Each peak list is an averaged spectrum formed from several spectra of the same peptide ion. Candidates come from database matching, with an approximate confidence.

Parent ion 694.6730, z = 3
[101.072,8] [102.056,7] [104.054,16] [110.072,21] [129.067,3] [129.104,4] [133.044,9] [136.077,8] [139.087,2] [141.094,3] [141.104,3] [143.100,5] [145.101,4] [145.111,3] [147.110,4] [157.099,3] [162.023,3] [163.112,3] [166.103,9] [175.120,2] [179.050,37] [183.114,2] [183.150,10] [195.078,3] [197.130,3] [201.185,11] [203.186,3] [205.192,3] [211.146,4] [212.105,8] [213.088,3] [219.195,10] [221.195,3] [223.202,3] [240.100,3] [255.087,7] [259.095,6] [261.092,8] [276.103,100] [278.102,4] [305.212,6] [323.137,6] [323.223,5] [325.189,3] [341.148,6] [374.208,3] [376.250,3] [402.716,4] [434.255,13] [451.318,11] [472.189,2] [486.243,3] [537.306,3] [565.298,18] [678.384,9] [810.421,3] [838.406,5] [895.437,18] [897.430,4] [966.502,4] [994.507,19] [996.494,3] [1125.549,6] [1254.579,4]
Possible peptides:
1. [iTRAQ8plex]-EMLC[Carbamidomethyl]GVMEQTLPLPC[Carbamidomethyl]: 0.99
Elemental formula: C81[13C]7H148N21[15N]O27S4; Protein match: tRNA 5-methylaminomethyl-2-thiouridine biosynthesis bifunctional protein MnmC (mnmC, P77182); Organism: Escherichia coli; Residues the ladder does not order: Q9-L11, P12-L13
Peaks accounted for: imm Q 101.072; imm E 102.056; imm M 104.054; internal GV-CO 129.104; imm C(cam) 133.044; internal GV 157.099; y1 179.050; internal LP-CO 183.150; internal LP 211.146; internal ME 261.092; y2 276.103; intact tag 305.212; b1 434.255; y4 486.243; a2 537.306; b2 565.298; b3 678.384; y7-H2O 810.421; b4 838.406; b5 895.437; a6 966.502; b6 994.507; b7 1125.549; b8 1254.579

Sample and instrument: Sample species: Escherichia coli. The experiment used HCD for fragmentation.